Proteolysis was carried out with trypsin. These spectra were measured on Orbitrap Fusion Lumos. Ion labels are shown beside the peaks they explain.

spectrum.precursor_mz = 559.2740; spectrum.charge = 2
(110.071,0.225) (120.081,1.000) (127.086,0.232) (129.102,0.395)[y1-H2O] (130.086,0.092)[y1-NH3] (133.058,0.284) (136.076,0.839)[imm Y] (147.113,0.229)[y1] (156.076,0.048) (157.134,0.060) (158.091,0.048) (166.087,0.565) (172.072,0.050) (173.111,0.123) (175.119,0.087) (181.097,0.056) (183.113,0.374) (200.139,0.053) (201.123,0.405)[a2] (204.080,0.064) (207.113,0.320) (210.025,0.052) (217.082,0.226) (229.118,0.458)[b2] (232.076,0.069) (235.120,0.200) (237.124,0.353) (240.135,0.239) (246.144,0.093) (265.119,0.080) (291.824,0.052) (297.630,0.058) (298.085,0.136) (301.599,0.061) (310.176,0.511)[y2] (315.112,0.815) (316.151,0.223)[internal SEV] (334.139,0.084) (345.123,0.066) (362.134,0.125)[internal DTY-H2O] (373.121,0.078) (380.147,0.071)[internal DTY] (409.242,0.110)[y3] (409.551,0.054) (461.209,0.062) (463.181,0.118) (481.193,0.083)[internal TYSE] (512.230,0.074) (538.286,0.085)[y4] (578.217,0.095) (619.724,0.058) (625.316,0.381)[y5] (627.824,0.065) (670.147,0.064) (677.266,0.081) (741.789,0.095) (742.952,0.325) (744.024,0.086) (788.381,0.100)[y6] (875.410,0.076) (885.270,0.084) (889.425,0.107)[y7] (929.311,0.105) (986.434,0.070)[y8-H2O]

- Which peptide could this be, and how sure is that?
  LDTYSEVYK
Confidence: firm, 99%

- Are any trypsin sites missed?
  None present.

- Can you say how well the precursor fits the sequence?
  m/z (calc) = 559.2742; error = -0.4 ppm.